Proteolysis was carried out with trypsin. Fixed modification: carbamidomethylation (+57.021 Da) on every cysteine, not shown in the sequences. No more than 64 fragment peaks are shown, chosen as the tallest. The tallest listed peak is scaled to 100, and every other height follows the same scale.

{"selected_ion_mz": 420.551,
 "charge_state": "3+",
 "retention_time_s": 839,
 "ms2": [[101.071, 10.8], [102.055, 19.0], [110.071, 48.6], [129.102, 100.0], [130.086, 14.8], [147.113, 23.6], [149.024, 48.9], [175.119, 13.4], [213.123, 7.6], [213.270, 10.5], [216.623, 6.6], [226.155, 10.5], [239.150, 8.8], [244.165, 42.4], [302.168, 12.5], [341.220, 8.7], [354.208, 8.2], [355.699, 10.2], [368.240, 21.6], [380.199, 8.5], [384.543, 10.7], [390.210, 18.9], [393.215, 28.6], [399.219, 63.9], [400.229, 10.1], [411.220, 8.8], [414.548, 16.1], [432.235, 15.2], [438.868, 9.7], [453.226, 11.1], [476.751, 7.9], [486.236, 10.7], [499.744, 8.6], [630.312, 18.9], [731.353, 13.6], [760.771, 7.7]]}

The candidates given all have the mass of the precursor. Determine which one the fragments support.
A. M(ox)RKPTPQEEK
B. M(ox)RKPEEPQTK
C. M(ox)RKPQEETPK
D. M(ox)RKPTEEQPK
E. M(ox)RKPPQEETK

(D)
Series b and y, matched ions: 5 for A, 4 for B, 5 for C, 7 for D and 4 for E.

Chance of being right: 99%
Matched peaks:
  147.113 y1
  244.165 y2
  630.312 y5
  731.353 y6
  432.235 b3
  216.623 b3^2
  380.199 b6^2
  129.102 y1-H2O
  130.086 y1-NH3
  226.155 y2-H2O
  368.240 b3-CH4SO
  499.744 b8-H2O^2
  399.219 p-CH4SO^3
  414.548 p-H2O^3
  101.071 immonium Q
  102.055 immonium E